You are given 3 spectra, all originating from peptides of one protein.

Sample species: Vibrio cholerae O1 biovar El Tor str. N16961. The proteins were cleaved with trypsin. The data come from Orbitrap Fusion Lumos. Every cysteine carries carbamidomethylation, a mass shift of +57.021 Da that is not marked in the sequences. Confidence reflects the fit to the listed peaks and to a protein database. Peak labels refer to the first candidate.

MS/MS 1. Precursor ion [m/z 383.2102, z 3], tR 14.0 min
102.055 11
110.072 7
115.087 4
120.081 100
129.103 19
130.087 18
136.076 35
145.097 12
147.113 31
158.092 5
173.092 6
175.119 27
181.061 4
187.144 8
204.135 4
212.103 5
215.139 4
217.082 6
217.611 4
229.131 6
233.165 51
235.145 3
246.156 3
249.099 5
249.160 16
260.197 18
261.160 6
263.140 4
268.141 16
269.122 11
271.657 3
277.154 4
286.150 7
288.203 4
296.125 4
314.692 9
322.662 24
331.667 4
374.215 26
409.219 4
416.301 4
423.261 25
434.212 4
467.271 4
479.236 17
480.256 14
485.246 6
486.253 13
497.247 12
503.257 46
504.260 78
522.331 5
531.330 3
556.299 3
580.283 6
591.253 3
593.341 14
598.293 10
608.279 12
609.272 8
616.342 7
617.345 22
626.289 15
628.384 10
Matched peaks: 147.113 y1, 260.197 y2, 423.261 y3, 522.331 y4, 286.150 b2, 497.247 b4, 626.289 b5, 129.103 y1-H2O, 130.087 y1-NH3, 268.141 b2-H2O, 269.122 b2-NH3, 479.236 b4-H2O, 608.279 b5-H2O, 102.055 a1, 598.293 a5, 136.076 immonium Y
Possible sequences:
1. ERPNEVYLK, 99%

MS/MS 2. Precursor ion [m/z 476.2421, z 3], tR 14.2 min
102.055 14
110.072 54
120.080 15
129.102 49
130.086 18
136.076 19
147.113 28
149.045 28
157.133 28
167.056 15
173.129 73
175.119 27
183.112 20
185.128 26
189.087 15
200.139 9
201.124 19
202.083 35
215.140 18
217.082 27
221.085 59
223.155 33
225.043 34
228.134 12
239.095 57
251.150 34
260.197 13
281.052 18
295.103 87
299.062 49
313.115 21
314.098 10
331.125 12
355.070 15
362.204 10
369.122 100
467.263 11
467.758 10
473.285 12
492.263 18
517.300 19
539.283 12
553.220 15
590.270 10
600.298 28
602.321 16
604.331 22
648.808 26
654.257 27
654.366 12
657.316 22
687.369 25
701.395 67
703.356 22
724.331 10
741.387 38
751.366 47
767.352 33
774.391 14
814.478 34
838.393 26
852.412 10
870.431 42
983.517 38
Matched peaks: 147.113 y1, 260.197 y2, 517.300 y4, 741.387 y6, 870.431 y7, 983.517 y8, 492.263 y8++, 600.298 y10++, 657.316 y11++, 228.134 b2, 129.102 y1-H2O, 130.086 y1-NH3, 852.412 y7-H2O, 648.808 y11-NH3++, 539.283 b5-H2O, 200.139 a2, 313.115 internal-NSE-H2O, 331.125 internal-NSE, 102.055 immonium E, 110.072 immonium H
Possible sequences:
1. INSELESHEQIK, 99%

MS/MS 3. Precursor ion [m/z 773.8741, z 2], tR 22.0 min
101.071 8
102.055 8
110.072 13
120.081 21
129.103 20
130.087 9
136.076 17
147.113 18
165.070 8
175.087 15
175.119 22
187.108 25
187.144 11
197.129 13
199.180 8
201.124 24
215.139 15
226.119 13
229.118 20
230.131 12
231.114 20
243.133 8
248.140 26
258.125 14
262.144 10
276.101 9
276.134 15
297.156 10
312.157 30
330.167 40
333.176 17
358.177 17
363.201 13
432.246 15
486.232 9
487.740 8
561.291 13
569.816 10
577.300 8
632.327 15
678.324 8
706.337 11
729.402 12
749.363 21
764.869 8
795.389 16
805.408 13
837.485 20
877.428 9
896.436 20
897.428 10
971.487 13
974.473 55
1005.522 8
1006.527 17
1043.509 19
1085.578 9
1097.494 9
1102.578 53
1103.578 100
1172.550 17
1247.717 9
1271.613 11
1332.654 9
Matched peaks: 147.113 y1, 333.176 y3, 432.246 y4, 561.291 y5, 632.327 y6, 795.389 y7, 896.436 y8, 1043.509 y9, 1172.550 y10, 1271.613 y11, 276.134 b2, 129.103 y1-H2O, 130.087 y1-NH3, 258.125 b2-H2O, 358.177 b3-NH3, 486.232 b4-H2O, 1097.494 b9-H2O, 101.071 a1, 248.140 a2, 764.869 precursor-H2O++, 102.055 immonium E, 120.081 immonium F, 136.076 immonium Y
Possible sequences:
1. QFVEFTYAEVADK, 99%

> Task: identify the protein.
Long-chain-fatty-acid--CoA ligase, putative (VC_2341, Q9KPM6).

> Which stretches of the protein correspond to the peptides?
ERPNEVYLK (29-37), QFVEFTYAEVADK (43-55), INSELESHEQIK (504-515).

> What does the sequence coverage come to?
The peptides include 34 of the 563 residues of the protein (6%).